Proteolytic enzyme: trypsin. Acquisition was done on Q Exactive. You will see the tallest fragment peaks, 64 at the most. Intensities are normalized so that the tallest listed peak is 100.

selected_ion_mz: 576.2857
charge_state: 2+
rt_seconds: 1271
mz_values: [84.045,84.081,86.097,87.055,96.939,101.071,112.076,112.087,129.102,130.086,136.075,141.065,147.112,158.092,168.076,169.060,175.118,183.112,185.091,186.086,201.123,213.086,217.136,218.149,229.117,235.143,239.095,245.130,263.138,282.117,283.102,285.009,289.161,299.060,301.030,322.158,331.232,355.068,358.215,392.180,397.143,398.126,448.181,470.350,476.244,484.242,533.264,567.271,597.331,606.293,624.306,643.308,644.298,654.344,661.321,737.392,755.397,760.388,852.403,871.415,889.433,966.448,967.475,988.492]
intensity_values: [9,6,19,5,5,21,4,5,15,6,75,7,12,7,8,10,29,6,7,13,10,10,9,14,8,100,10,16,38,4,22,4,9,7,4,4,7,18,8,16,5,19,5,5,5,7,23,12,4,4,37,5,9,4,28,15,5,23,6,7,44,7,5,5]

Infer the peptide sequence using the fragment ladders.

For precursor m/z 576.2857 and charge 2+: neutral mass 1150.557 Da.

With water plus a proton (19.018) as the starting point, the y ladder from the C-terminus reads:
y1 175.118: +156.100 = R
y 476.244: +301.126 = perhaps D + W (order unknown)
y 533.264: +57.020 = G
y 661.321: +128.057 = Q
y 760.388: +99.067 = V
y 889.433: +129.045 = E
y 988.492: +99.059 = V
Whole peptide (MH+) minus the last y ion: 163.07 = Y

The b ions, taken from the N-terminus, build up from a proton (1.007):
b2 263.138: +262.131 = perhaps V + Y (order unknown)
b3 392.180: +129.042 = E

Combined: YVEVQG[301.126 Da]R. These steps give only the mass of each gap.

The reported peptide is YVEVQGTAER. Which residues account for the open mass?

301.126 = TAE (calculated 301.127)
Calculated mass 1150.562 Da; observed 1150.557 Da.

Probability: 99%
Annotated peaks: imm E-H2O at 84.045, imm Q at 101.071, imm R-NH3 at 112.087, imm Y at 136.075, y1-NH3 at 158.092, y1 at 175.118, internal-QG at 186.086, internal-VE-CO at 201.123, internal-VE at 229.117, a2 at 235.143, b2-H2O at 245.130, b2 at 263.138, y6-H2O²⁺ at 322.158, b3 at 392.180, y4 at 476.244, y5 at 533.264, y6-H2O at 643.308, y6-NH3 at 644.298, y6 at 661.321, y7 at 760.388, y8-H2O at 871.415, y8 at 889.433, y9 at 988.492